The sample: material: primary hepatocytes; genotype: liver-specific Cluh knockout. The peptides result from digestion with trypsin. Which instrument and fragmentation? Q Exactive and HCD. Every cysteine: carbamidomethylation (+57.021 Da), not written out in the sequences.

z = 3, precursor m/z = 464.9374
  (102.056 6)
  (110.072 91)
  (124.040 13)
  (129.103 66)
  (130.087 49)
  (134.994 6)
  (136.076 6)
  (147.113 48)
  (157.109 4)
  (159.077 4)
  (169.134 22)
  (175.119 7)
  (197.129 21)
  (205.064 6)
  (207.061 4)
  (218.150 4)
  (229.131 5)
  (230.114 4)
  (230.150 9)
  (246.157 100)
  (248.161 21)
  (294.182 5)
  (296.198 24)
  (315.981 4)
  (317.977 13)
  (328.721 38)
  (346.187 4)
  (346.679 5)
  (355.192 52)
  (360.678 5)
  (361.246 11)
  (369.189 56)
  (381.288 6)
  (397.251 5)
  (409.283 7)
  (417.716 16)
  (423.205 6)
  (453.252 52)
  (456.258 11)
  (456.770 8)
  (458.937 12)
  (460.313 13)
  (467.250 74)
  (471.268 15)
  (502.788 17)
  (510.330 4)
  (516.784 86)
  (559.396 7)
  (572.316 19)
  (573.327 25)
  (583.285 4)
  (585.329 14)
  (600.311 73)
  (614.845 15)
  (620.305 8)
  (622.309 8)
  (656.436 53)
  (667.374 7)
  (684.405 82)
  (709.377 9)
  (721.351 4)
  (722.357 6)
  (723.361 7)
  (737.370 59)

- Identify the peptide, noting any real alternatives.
  RVSQEHPVVLTK
Estimated confidence: very strong, 99%

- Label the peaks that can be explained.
  y(1) 147.113 | y(2) 248.161 | y(3) 361.246 | y(4) 460.313 | y(6) 656.436 | y(6)(2+) 328.721 | y(7)(2+) 397.251 | b(4) 471.268 | b(5) 600.311 | b(6) 737.370 | b(6)(2+) 369.189 | b(7)(2+) 417.716 | b(8)(2+) 467.250 | b(9)(2+) 516.784 | b(10)(2+) 573.327 | y(1)-H2O 129.103 | y(1)-NH3 130.087 | y(2)-H2O 230.150 | b(5)-NH3 583.285 | b(6)-NH3(2+) 360.678 | b(11)-H2O(2+) 614.845 | a(5) 572.316 | a(6) 709.377 | precursor-H2O(3+) 458.937 | internal PV-CO 169.134 | internal PV 197.129 | internal PVV 296.198 | internal PVVL 409.283 | internal PVVLT 510.330 | immonium E 102.056 | immonium H 110.072

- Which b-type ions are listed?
  b4, b5, b6, b7, b8, b9 and b10.